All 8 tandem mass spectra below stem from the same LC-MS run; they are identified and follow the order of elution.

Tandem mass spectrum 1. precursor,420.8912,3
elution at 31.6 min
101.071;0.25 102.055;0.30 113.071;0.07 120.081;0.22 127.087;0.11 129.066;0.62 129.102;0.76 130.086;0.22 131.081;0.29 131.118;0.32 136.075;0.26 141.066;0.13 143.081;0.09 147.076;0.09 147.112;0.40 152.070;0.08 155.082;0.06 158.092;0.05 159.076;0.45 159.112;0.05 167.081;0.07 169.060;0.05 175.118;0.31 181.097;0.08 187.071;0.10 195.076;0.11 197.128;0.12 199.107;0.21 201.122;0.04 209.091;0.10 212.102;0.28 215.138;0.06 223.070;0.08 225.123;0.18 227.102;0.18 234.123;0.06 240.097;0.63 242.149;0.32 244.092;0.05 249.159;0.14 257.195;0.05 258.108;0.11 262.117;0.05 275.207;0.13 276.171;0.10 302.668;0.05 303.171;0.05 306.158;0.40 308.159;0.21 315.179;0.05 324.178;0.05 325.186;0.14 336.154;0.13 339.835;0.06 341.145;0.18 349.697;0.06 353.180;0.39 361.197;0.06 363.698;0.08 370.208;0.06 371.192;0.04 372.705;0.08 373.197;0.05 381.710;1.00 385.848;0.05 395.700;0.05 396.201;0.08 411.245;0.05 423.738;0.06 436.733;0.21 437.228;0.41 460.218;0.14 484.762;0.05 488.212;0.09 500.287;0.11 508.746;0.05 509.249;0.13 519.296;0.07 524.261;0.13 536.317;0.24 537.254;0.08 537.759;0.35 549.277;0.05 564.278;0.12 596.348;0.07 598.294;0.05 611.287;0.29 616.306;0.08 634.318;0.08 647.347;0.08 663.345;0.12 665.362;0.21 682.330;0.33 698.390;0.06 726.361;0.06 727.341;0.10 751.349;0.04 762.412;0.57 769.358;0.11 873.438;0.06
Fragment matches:
101.071  imm. Q
102.055  a1
120.081  imm. F
129.102  y1-H2O
130.086  y1-NH3
147.112  y1
240.097  b2-H2O
257.195  y2-H2O
258.108  b2
275.207  y2
324.178  y5-H2O^2
341.145  internal PEN
353.180  b3-H2O
370.208  internal QLQ
371.192  b3
372.705  y6-H2O^2
373.197  y6-NH3^2
381.710  y6^2
436.733  y7-H2O^2
437.228  y7-NH3^2
488.212  internal PENF
519.296  y4-NH3
536.317  y4
616.306  internal PENFK
647.347  y5-H2O
665.362  y5
762.412  y6
873.438  y7-NH3
Top hit: EQLQPENFKK
Estimated probability: 0.99
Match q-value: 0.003
From protein: S-formylglutathione hydrolase (Mp_4g23730, A0AAF6BD28)
Location: 233-242
Organism: Marchantia polymorpha

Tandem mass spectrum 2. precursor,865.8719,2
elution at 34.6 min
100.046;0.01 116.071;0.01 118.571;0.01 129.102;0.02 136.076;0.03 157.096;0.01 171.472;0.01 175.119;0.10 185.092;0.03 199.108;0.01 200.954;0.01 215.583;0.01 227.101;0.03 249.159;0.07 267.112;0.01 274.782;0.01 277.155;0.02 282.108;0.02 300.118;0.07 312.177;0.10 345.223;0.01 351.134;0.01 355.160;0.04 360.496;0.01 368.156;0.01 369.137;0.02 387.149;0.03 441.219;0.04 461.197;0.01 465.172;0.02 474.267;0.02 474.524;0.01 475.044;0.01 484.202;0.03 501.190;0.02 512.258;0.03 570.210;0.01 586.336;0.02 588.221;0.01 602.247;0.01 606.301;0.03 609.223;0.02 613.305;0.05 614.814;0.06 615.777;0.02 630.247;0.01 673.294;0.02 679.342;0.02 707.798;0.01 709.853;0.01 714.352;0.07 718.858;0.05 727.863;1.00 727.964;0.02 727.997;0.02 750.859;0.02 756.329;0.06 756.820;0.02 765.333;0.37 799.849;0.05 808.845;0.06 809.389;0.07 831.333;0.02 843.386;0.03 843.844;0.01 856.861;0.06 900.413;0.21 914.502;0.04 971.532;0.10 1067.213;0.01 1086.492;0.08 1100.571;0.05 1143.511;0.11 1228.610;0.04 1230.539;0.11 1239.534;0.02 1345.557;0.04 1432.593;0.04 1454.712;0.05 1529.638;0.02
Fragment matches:
157.096  internal SP-CO
175.119  y1
185.092  internal SP
282.108  internal PSD-H2O
300.118  internal PSD
312.177  y2
368.156  b5-H2O
387.149  internal SPSD
441.219  y3
501.190  b6
512.258  y4
570.210  b7-H2O
588.221  b7
613.305  y5
615.777  y11^2
630.247  internal PSDSGW
673.294  y12^2
707.798  y13-H2O^2
714.352  y6
756.329  y14-H2O^2
756.820  y14-NH3^2
765.333  y14^2
799.849  y15-H2O^2
808.845  y15^2
831.333  b9
843.386  y7
856.861  precursor-H2O^2
900.413  y8
1086.492  y9
1143.511  y10
1230.539  y11
1345.557  y12
1432.593  y13
1529.638  y14
Top hit: GGSPSDSGWGETTAEHR
Estimated probability: 0.99
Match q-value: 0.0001
From protein: Oxidoreductase (Mp_4g17890, A0AAF6BB03)
Location: 264-280
Organism: Marchantia polymorpha
Probably mixed in: LYPEQEGPSKQEAVR (2+, m/z 865.94): b2 277.155, y3 345.223, y4 474.267, y8 914.502, y10 1100.571, y13 1454.712

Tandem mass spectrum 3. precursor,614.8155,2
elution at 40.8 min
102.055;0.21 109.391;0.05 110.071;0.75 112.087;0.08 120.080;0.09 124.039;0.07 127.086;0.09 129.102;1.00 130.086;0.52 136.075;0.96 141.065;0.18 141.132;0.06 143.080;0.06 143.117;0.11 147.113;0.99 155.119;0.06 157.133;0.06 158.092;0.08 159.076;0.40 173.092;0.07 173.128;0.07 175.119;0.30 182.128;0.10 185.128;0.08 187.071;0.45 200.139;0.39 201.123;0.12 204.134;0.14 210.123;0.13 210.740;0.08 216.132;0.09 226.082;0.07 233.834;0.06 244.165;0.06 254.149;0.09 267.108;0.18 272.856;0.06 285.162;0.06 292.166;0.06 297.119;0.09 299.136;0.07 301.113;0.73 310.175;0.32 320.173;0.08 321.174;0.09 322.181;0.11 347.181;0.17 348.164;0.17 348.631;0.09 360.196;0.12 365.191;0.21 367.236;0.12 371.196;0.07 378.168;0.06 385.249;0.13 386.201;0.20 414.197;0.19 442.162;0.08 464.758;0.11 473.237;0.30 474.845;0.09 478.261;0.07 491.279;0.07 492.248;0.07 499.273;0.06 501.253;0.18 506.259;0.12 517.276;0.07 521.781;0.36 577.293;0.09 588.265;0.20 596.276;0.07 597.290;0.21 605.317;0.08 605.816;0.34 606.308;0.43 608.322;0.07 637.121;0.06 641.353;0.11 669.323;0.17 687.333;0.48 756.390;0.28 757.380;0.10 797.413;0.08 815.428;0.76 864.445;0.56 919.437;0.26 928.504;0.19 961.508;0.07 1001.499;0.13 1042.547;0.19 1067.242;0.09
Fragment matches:
102.055  imm. E
129.102  y1-H2O
130.086  y1-NH3
136.075  imm. Y
147.113  y1
159.076  a2
187.071  b2
292.166  y2-H2O
301.113  b3
310.175  y2
378.168  internal VDY
386.201  a4
414.197  b4
442.162  internal DYY
464.758  y7^2
473.237  y3
506.259  internal KVDY
521.781  y8^2
577.293  y9-H2O^2
588.265  y4
641.353  b6
669.323  y5-H2O
687.333  y5
756.390  b7
797.413  y6-H2O
815.428  y6
928.504  y7
1042.547  y8
Top hit: GENIKVDYYK
Estimated probability: 0.99
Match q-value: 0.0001

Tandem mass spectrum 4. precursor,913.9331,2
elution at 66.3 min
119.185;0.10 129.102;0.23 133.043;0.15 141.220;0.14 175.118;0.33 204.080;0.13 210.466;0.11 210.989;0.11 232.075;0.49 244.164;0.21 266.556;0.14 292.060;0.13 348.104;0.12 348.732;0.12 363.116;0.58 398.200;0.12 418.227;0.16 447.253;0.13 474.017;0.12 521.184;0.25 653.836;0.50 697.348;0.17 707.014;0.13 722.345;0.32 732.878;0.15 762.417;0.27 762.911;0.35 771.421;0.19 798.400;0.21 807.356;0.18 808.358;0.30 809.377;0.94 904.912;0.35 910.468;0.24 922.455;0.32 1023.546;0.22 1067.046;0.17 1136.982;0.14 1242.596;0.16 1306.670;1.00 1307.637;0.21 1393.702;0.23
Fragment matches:
129.102  y1-H2O
133.043  a1
204.080  a2
232.075  b2
363.116  b3
418.227  y4
521.184  b5
653.836  y13^2
697.348  y14^2
732.878  y15^2
798.400  y16^2
904.912  precursor-H2O^2
910.468  y9
1023.546  y10
1306.670  y13
1393.702  y14
Top hit: C[Carbamidomethyl]AMASPADIHNAVAAAEK
Estimated probability: 0.90
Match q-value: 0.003

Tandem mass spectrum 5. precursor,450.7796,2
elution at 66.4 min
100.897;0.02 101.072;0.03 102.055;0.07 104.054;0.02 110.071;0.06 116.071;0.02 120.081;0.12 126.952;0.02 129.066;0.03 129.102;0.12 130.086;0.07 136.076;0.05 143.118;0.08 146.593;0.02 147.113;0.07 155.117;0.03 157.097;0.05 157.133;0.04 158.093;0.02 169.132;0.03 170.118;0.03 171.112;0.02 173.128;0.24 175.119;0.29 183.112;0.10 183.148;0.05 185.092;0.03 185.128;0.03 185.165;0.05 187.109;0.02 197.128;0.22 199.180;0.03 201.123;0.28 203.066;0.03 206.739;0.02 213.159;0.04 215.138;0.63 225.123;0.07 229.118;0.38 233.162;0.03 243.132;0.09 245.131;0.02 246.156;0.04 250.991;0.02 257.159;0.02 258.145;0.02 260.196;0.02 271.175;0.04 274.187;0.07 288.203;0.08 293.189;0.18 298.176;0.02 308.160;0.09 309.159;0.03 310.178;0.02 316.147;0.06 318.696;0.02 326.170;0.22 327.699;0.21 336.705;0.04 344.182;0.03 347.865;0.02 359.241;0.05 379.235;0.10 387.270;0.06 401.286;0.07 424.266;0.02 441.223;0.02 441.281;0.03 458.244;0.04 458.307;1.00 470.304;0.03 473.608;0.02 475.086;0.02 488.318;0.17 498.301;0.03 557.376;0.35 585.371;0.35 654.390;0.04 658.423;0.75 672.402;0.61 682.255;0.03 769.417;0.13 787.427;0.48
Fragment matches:
102.055  a1
129.102  internal VG-CO
143.118  internal GL-CO
157.097  internal VG
158.093  y1-NH3
171.112  internal GL
173.128  internal TV-CO
175.119  y1
183.112  internal TV-H2O
201.123  internal TV
215.138  a2
225.123  b2-H2O
243.132  b2
258.145  internal TVG
271.175  y2-NH3
288.203  y2
326.170  b3-H2O
344.182  b3
401.286  y3
441.281  y4-NH3
458.307  y4
557.376  y5
658.423  y6
Top hit: EITVGLIR
Estimated probability: 0.99
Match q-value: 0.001
From protein: CCR4-NOT transcription complex subunit 1-like (AXG93_4421s1330, A0A176WFJ4)
Location: 1821-1828
Organism: Marchantia polymorpha

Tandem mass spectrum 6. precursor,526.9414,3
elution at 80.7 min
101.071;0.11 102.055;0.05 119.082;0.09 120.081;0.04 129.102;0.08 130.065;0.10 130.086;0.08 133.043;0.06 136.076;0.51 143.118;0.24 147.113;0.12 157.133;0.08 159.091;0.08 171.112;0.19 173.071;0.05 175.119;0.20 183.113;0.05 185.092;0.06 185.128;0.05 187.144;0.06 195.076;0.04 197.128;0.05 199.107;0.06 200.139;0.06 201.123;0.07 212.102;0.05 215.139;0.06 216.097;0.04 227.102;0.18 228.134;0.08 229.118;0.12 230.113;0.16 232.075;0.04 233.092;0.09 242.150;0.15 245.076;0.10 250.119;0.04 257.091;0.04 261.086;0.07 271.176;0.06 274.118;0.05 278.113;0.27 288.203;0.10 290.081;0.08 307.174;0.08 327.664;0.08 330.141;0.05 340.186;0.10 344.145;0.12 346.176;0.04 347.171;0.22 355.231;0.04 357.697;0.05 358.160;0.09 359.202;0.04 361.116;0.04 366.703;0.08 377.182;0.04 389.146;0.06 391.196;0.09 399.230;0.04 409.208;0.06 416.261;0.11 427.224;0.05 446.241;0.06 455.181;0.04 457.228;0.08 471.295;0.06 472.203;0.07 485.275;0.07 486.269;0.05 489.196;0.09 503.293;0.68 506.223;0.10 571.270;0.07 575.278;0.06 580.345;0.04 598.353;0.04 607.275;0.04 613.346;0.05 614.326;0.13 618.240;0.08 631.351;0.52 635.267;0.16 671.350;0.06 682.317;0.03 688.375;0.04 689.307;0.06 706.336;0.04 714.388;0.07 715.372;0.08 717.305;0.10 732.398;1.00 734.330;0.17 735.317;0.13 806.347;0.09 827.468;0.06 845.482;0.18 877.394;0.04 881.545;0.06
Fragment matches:
101.071  imm. Q
102.055  imm. E
136.076  imm. Y
175.119  y1
187.144  internal IT-CO
197.128  internal IT-H2O
200.139  internal NL-CO
201.123  internal LD-CO
212.102  internal TQ-H2O
215.139  internal IT
216.097  internal QS
228.134  internal NL
229.118  internal LD
230.113  internal TQ
242.150  internal QL
245.076  internal DE
250.119  a2
261.086  b2-NH3
271.176  y2-NH3
278.113  b2
288.203  y2
307.174  y5-H2O^2
344.145  internal DEV
357.697  y6-H2O^2
358.160  internal LDE
366.703  y6^2
391.196  b3
399.230  y3-NH3
416.261  y3
457.228  internal LDEV
472.203  internal NLDE
486.269  y4-NH3
489.196  b4-NH3
503.293  y4
506.223  b4
607.275  a5
613.346  y5-H2O
614.326  y5-NH3
618.240  b5-NH3
631.351  y5
635.267  b5
706.336  a6
714.388  y6-H2O
715.372  y6-NH3
717.305  b6-NH3
732.398  y6
734.330  b6
827.468  y7-H2O
845.482  y7
Top hit: YNLDEVITQSQLR
Estimated probability: 0.99
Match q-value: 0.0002
From protein: NADH dehydrogenase [ubiquinone] 1 alpha subcomplex subunit 6 (AXG93_812s1100, A0A176VZI0)
Location: 45-57
Organism: Marchantia polymorpha

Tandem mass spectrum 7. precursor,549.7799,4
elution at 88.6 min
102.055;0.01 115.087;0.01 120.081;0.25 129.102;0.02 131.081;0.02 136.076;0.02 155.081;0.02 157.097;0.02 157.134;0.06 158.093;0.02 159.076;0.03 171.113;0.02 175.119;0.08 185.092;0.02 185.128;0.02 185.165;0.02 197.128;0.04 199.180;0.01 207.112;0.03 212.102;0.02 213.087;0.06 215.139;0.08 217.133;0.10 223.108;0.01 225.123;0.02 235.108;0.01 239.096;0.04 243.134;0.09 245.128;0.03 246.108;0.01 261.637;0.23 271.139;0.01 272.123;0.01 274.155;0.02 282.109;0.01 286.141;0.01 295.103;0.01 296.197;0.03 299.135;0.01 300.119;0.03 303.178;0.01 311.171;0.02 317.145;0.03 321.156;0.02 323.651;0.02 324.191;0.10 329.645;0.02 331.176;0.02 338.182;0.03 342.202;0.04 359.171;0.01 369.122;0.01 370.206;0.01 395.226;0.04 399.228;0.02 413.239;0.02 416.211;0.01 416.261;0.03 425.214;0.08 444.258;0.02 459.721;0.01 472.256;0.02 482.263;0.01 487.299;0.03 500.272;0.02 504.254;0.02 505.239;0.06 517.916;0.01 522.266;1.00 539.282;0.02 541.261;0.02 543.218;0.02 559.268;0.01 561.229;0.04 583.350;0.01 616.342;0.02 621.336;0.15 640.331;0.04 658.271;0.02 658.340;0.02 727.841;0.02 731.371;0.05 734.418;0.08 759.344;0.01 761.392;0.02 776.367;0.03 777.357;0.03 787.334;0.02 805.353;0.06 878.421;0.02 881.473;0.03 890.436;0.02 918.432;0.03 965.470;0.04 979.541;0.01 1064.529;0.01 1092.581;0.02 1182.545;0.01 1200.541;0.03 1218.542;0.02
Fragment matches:
102.055  a1
120.081  imm. F
131.081  internal AS-CO
136.076  imm. Y
155.081  internal GP
157.097  internal PS-CO
158.093  y1-NH3
159.076  internal AS
171.113  internal VA
175.119  y1
185.092  internal PS
197.128  internal VP
207.112  internal SF-CO
212.102  internal GGP
213.087  internal PD
215.139  a2
217.133  internal PF-CO
225.123  b2-H2O
235.108  internal SF
243.134  b2
245.128  internal PF
246.108  internal SGT
261.637  y4^2
282.109  internal PDS-H2O
300.119  internal PDS
311.171  y5^2
317.145  internal ASGT
321.156  y2-NH3
324.191  b3-H2O
338.182  y2
342.202  b3
359.171  internal FGGP
395.226  b4-H2O
413.239  b4
425.214  y3
482.263  b5-H2O
500.272  b5
504.254  y4-H2O
505.239  y4-NH3
522.266  y4
539.282  b6-H2O
561.229  internal PDSFGG
621.336  y5
640.331  b7-H2O
658.340  b7
734.418  y6
1092.581  y10
1200.541  b13-H2O
Top hit: ELVASGTPDSFGGPFLVPSYR
Estimated probability: 0.99
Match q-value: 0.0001
From protein: 33 kDa subunit of oxygen evolving system of photosystem II (AXG93_4295s1910, A0A176WD99)
Location: 214-234
Organism: Marchantia polymorpha

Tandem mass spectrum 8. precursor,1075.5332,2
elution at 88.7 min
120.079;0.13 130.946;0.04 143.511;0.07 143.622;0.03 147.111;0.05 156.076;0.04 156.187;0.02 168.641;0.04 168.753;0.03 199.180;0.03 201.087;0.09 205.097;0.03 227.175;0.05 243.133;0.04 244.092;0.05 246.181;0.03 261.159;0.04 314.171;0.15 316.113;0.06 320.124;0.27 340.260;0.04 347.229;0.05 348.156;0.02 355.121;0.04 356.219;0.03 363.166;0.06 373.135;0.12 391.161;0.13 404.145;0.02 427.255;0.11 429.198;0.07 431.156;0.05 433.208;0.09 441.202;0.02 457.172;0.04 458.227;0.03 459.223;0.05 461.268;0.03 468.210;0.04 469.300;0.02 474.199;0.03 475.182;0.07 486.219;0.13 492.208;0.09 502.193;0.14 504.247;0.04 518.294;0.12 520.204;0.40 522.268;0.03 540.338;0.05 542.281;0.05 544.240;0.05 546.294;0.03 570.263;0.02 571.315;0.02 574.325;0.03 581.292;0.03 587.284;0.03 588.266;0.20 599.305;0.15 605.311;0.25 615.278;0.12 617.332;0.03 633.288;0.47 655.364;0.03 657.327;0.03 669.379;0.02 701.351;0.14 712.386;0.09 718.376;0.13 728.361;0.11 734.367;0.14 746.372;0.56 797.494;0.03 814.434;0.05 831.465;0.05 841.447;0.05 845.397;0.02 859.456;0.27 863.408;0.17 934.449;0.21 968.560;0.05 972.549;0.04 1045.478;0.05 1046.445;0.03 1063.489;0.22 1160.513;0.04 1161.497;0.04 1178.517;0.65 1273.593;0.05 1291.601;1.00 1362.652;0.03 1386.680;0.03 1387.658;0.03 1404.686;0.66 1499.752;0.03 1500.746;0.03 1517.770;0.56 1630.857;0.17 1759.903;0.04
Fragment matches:
120.079  imm. F
147.111  y1
199.180  internal IL-CO
201.087  internal AE
205.097  b2
227.175  internal IL
243.133  internal EI
244.092  internal GDA
246.181  y2
314.171  internal AEI
316.113  internal DAE
320.124  b3
340.260  internal ILI
347.229  y3
356.219  internal EIL
363.166  a4
373.135  internal GDAE
391.161  b4
427.255  internal AEIL
429.198  internal DAEI
461.268  y4
469.300  internal EILI
492.208  a5
502.193  b5-H2O
518.294  y5
520.204  b5
615.278  b6-H2O
633.288  b6
718.376  a7
728.361  b7-H2O
734.367  y7
746.372  b7
831.465  a8
841.447  b8-H2O
845.397  y8-H2O
859.456  b8
863.408  y8
934.449  y9
1045.478  y10-H2O
1063.489  y10
1160.513  y11-H2O
1161.497  y11-NH3
1178.517  y11
1273.593  y12-H2O
1291.601  y12
1386.680  y13-H2O
1387.658  y13-NH3
1404.686  y13
1499.752  y14-H2O
1500.746  y14-NH3
1517.770  y14
1630.857  y15
1759.903  y16
Top hit: FGDAEILIIDEAEESGNTVK
Estimated probability: 0.99
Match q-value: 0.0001
From protein: VOC domain-containing protein (AXG93_3040s1390, A0A176W188)
Location: 98-117
Organism: Marchantia polymorpha

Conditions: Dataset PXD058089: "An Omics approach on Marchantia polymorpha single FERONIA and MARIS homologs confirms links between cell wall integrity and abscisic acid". Sample from Marchantia polymorpha. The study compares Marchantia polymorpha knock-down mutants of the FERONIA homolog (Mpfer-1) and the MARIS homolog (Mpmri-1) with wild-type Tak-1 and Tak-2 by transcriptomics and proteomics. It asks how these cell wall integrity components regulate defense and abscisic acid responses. Recorded for this sample: run type: fraction series; material: thallus with rhizoids; pooled conditions: Tak-1, Tak-2, Mpfer-1, Mpmri-1; extract: strong cation exchange fractionation; fraction: SCX fraction 7. Protease: trypsin. Instrument: Q Exactive Plus; fragmentation: HCD.